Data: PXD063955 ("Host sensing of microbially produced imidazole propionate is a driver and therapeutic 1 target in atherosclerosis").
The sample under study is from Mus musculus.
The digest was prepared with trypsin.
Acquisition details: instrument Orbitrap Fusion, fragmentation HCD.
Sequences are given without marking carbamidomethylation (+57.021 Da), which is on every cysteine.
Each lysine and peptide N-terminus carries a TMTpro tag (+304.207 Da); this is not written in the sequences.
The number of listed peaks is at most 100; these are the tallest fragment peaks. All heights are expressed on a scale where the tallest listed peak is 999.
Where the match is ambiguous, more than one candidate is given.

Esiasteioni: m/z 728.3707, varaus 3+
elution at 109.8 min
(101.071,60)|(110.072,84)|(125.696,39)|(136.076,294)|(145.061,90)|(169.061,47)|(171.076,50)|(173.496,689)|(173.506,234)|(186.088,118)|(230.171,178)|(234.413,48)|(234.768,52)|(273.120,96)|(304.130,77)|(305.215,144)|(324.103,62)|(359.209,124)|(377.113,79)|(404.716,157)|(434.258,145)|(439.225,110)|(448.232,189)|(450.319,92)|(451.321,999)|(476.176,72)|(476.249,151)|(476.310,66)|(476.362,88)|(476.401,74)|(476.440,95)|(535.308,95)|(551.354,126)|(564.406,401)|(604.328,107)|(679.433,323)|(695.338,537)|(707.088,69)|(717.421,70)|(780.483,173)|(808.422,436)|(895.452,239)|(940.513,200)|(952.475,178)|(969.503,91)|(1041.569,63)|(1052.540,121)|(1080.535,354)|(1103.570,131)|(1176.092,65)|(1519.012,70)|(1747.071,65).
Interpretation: ETCLSGQYCTDIK 99%
Mods: only the fixed ones | Precursor error: +0.3 ppm | Explained intensity: 61% | Bonds covered: 12 of 12 | From protein: Rho GTPase-activating protein 5 (Arhgap5, P97393) | Location: 555-567 | Precursor neutral mass: 2182.090 Da | Residues whose order the peaks leave open: none
Fragment assignments: imm(Q) (101.07), imm(Y) (136.08), int. SG (145.06), int. GQ (186.09), int. SGQ (273.12), whole tag (305.22), int. YC (324.10), int. CTD (377.11), b_1 (434.26), y_1 (451.32), b_2 (535.31), y_2 (564.41), y_3 (679.43), b_3 (695.34), y_4 (780.48), b_4 (808.42), b_5 (895.45), y_5 (940.51), b_6 (952.48), a_7 (1052.54), b_7 (1080.54), y_6 (1103.57)